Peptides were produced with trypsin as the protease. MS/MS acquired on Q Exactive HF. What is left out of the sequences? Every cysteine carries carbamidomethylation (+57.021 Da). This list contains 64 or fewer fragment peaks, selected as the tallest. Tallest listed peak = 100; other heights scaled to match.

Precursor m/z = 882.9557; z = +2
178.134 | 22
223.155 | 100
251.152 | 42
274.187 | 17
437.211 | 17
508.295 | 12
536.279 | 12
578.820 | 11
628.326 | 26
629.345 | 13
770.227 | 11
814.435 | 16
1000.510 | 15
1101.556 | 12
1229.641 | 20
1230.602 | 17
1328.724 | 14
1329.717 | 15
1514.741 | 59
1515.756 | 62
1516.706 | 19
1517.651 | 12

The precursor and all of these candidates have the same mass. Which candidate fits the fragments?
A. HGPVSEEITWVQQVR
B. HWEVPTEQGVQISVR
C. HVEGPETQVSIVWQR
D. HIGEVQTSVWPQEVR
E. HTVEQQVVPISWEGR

It is D, HIGEVQTSVWPQEVR. Matched b and y ions: 2 for A, 2 for B, 2 for C, 9 for D and 1 for E.

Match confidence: near certain, 99%
What each peak is: y2 at 274.187 | y5 at 628.326 | y6 at 814.435 | y8 at 1000.510 | y9 at 1101.556 | y10 at 1229.641 | y13 at 1514.741 | b2 at 251.152 | b4 at 437.211 | b5 at 536.279 | a2 at 223.155 | y13 iso1 at 1515.756